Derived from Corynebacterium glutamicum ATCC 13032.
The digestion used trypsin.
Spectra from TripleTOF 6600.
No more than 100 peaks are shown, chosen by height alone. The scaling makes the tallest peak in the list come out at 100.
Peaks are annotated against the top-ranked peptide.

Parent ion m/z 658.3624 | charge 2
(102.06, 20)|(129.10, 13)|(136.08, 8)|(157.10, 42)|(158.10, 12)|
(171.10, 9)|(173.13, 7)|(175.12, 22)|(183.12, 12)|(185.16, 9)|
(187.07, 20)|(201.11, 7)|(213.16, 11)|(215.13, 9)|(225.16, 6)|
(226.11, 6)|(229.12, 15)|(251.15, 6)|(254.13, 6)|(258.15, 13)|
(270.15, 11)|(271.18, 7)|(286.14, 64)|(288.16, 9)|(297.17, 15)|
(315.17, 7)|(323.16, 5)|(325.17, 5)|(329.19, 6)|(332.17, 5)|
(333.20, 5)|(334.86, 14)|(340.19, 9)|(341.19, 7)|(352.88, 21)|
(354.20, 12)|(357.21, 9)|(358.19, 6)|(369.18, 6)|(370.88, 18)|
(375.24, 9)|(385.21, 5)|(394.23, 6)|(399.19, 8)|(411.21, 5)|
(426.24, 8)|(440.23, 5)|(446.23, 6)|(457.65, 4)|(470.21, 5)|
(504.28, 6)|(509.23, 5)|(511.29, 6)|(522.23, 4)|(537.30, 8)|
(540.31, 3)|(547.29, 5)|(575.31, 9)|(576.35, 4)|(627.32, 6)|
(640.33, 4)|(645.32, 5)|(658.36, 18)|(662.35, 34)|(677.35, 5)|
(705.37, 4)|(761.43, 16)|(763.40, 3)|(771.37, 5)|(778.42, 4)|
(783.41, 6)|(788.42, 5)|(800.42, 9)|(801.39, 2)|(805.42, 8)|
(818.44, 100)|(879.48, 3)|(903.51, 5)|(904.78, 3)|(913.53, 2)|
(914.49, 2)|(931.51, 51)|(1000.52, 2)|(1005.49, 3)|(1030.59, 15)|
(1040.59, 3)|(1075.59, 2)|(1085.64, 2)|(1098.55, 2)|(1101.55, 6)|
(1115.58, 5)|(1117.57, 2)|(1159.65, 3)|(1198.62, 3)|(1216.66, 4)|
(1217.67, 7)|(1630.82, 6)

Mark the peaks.
y(1): 175.12
y(4): 504.28
y(5): 575.31
y(6): 662.35
y(7): 761.43
y(8): 818.44
y(9): 931.51
y(10): 1030.59
y(11): 1159.65
y(12): 1216.66
b(2): 157.10
b(3): 286.14
b(4): 385.21
y(2)-NH3: 271.18
y(6)-NH3: 645.32
y(6)-NH3++: 323.16
y(8)-H2O: 800.42
y(9)-H2O: 913.53
y(9)-NH3: 914.49
b(6)-H2O: 537.30
a(2): 129.10
a(3): 258.15
precursor++: 658.36
int. GE: 187.07
int. EV: 229.12
imm. E: 102.06

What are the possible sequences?
1. VGEVLGVSAESLR | firm, 99%

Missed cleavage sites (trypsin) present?
Missed cleavages: none.

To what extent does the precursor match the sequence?
Calc. m/z 658.3644, error -3.1 ppm.

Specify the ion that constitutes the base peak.
The peak at m/z 818.44 is assigned to y(8), which represents the last 8 residues (GVSAESLR), charge 1+.